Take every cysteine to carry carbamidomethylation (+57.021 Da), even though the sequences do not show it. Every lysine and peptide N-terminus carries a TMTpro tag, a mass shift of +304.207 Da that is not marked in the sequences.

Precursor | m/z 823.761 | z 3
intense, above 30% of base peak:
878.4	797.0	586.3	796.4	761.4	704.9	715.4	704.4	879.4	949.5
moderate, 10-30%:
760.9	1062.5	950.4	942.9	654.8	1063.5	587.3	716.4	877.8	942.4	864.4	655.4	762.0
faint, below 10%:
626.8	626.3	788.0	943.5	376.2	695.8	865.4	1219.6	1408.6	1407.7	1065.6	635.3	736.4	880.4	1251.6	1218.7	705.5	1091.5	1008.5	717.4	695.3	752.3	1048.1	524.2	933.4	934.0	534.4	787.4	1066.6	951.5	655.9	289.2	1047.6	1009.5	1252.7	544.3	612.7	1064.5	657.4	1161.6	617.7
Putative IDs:
- ASATTQGSGWGVLAYEPLSNR (0.99)
Modifications: only the fixed ones | Monoisotopic mass: 2468.2620 Da | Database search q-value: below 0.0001 | Species: Streptomyces formicae | Precursor neutral mass: 2468.261 Da | Stretches of unproven order: A1-A3, G7-S8, P17-S19, N20-R21
Annotation: 878.4 y7 | 586.3 y5 | 796.4 b14 2+ | 761.4 b13 2+ | 715.4 y6 | 704.4 b12 2+ | 879.4 y7 13C | 949.5 y8 | 1062.5 y9 | 950.4 y8 13C | 942.9 b16 2+ | 654.8 b11 2+ | 1063.5 y9 13C | 587.3 y5 13C | 716.4 y6 13C | 877.8 b15 2+ | 864.4 b6 | 626.8 b10 2+ | 865.4 b6 13C | 1408.6 b12 13C | 1407.7 b12 | 1065.6 b9 | 635.3 b4 | 736.4 b5 | 1251.6 b10 | 1218.7 y11 | 1008.5 b8 | 695.3 b12-H2O 2+ | 933.4 b16-H2O 2+ | 534.4 b3 | 787.4 b14-H2O 2+ | 1066.6 b9 13C | 289.2 y2 | 1009.5 b8 13C | 1252.7 b10 13C | 1161.6 y10

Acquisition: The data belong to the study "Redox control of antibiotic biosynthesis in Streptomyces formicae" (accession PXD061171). Taxonomy: Streptomyces formicae. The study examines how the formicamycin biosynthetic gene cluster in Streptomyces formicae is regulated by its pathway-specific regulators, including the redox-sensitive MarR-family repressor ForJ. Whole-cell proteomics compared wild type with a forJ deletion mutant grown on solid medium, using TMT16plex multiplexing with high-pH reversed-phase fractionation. Sample details: material: whole-cell biomass; medium: SFM agar; time: 5 days growth. Enzymatic digestion was performed using trypsin. Mass spectrometer Orbitrap Eclipse, fragmentation CID. Fragment tolerance: 0.5 m/z.